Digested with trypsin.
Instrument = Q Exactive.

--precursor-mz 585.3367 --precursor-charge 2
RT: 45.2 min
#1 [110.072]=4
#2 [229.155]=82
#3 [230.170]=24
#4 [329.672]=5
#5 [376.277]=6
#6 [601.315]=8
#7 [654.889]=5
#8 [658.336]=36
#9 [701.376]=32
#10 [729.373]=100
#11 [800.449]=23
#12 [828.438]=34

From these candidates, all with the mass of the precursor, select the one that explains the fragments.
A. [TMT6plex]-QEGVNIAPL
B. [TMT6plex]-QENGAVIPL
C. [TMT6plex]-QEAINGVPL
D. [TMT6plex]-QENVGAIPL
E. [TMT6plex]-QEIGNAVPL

B: [TMT6plex]-QENGAVIPL. b and y ions matched in the spectrum: 1 for A, 5 for B, 1 for C, 3 for D and 1 for E.

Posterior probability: 99%
Matched peaks:
ion	m/z
y2	229.155
cleaved tag	230.170
b3	601.315
b4	658.336
a5	701.376
b5	729.373
a6	800.449
b6	828.438